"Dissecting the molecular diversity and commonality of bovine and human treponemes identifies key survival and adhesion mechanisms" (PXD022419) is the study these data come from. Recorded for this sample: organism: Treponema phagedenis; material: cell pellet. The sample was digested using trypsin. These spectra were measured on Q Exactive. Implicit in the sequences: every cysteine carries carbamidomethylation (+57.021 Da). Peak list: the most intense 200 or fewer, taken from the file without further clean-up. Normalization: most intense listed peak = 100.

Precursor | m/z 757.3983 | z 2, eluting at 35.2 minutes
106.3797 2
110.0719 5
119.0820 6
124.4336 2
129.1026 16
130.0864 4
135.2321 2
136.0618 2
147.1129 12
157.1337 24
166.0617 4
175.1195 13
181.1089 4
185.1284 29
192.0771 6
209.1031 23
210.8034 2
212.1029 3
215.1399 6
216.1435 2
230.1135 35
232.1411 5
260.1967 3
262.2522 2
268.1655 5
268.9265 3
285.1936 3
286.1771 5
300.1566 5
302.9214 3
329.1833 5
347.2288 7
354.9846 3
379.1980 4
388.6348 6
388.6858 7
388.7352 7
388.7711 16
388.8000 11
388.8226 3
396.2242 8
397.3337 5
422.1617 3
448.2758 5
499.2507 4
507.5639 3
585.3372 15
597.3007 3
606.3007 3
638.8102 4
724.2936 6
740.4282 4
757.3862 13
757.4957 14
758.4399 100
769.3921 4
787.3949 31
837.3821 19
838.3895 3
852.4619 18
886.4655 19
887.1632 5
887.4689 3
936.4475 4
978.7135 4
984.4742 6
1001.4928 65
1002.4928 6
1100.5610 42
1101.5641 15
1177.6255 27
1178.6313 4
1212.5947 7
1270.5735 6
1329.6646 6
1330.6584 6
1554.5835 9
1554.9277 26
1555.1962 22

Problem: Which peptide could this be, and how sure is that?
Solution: ALTQVDVSN(deam)HTSLK (0.98)

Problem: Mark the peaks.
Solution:
  110.0719 immonium H
  129.1026 y1-H2O
  130.0864 y1-NH3
  147.1129 y1
  157.1337 a2
  185.1284 b2
  212.1029 int(TQ-H2O)
  215.1399 int(LT)
  230.1135 int(TQ)
  260.1967 y2
  268.1655 b3-H2O
  286.1771 b3
  329.1833 int(TQV)
  347.2288 y3
  396.2242 b4-H2O
  448.2758 y4
  585.3372 y5
  606.3007 y11-NH3 2+
  769.3921 y7-H2O
  787.3949 y7
  886.4655 y8
  887.4689 y8 iso1
  984.4742 y9-NH3
  1001.4928 y9
  1002.4928 y9 iso1
  1100.5610 y10
  1101.5641 y10 iso1
  1329.6646 y12
  1330.6584 y12 iso1

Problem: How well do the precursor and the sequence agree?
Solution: Calculated m/z 757.3965 implies an error of +2.4 ppm.